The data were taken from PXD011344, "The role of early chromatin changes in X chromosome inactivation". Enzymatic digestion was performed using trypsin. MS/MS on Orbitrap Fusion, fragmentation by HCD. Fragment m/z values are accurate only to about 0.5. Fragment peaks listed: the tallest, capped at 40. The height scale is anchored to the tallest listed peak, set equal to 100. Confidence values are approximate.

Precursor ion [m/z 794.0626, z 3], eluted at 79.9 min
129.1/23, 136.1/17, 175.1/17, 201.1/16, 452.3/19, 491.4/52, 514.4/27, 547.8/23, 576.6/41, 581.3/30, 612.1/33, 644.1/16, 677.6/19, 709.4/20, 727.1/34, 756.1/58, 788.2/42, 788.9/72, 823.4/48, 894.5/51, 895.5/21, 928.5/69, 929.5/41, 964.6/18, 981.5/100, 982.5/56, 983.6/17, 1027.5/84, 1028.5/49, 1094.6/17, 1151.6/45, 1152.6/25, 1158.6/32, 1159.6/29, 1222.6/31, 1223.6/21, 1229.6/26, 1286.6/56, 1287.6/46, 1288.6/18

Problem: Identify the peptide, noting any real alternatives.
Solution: DLWRIEDVMAGLSANKENYR
Match confidence: 99%

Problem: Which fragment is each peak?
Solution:
175.1: y1+ +R
452.3: y3+ +NY
581.3: y4+ +E
709.4: y5+ +K
823.4: y6+ +N
894.5: y7+ +A
981.5: y8+ +S
491.4: y8++
1094.6: y9+ +L
547.8: y9++
1151.6: y10+ +G
576.6: y10++
1222.6: y11+ +A
612.1: y11++
677.6: y12++ +M
727.1: y13++ +V
756.1: y19+++
928.5: b7+
1027.5: b8+ +V
514.4: b8++
1158.6: b9+ +M
1229.6: b10+ +A
1286.6: b11+ +G
644.1: b11++
201.1: a2+
788.2: precursor-H2O+++
136.1: imm Y
895.5: y7+ iso1
929.5: b7+ iso1
982.5: y8+ iso1
1028.5: b8+ iso1
1152.6: y10+ iso1
1159.6: b9+ iso1
1223.6: y11+ iso1
1287.6: b11+ iso1

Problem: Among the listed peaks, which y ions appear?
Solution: y1, y3, y4, y5, y6, y7, y8, y9, y10, y11, y12, y13 and y19.

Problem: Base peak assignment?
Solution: m/z 981.5 is identified as y8+, representing the last 8 residues (SANKENYR), charge 1+.

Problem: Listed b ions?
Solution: b7, b8, b9, b10 and b11.